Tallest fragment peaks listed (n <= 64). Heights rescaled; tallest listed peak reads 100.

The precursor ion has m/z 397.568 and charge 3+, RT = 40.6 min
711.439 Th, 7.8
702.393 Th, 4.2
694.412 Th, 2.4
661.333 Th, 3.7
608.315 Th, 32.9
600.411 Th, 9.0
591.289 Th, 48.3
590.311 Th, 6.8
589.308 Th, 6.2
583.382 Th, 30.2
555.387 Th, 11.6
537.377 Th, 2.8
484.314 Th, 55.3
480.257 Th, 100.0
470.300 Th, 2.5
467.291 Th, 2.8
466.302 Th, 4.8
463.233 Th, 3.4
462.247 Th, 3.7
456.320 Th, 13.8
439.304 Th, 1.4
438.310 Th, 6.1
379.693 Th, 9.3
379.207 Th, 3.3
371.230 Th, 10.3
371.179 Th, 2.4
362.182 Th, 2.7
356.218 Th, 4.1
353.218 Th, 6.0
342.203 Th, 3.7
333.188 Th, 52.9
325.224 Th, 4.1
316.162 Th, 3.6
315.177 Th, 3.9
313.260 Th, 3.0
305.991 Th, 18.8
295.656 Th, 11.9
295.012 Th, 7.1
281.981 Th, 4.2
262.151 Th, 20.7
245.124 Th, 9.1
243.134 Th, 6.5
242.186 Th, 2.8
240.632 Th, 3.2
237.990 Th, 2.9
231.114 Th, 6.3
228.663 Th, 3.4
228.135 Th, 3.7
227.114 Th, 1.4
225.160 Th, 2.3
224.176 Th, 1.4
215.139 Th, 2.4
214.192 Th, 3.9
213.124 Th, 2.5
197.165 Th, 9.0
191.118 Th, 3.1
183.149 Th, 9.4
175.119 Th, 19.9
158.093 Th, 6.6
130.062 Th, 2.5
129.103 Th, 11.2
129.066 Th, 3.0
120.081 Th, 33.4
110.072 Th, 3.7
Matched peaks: 175.119 is y1 +R; 262.151 is y2 +S; 333.188 is y3 +A; 480.257 is y4 +F; 240.632 is y4^2+; 608.315 is y5 +Q; 242.186 is b2 +KI; 371.230 is b3 +E; 484.314 is b4 +I; 583.382 is b5 +V; 711.439 is b6 +Q; 158.093 is y1-17; 245.124 is y2-17; 315.177 is y3-18; 316.162 is y3-17; 462.247 is y4-18; 463.233 is y4-17; 590.311 is y5-18; 591.289 is y5-17; 295.656 is y5-18^2+; 224.176 is b2-18; 225.160 is b2-17; 353.218 is b3-18; 466.302 is b4-18; 467.291 is b4-17; 694.412 is b6-17; 214.192 is a2; 456.320 is a4; 555.387 is a5; 215.139 is int. IE-28; 228.135 is int. VQ; 243.134 is int. IE; 342.203 is int. EIV; 356.218 is int. IEI; 120.081 is immonium F
Candidates: {"KIEIVQFASR": 0.99}
Formula: C54H91N15O15
Calculated monoisotopic mass: 1189.6819 Da
Intensity explained: 78%
Bonds covered: 8 of 9
Source protein: Mediator of RNA polymerase II transcription subunit 14 (MED14, O60244)
Taxon: Homo sapiens
Observed mass: 1189.682 Da
Order not fixed by the main ion series: K1-I2

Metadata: Species sampled: Homo sapiens. Digestion of the proteins employed trypsin. The fragments were produced by HCD.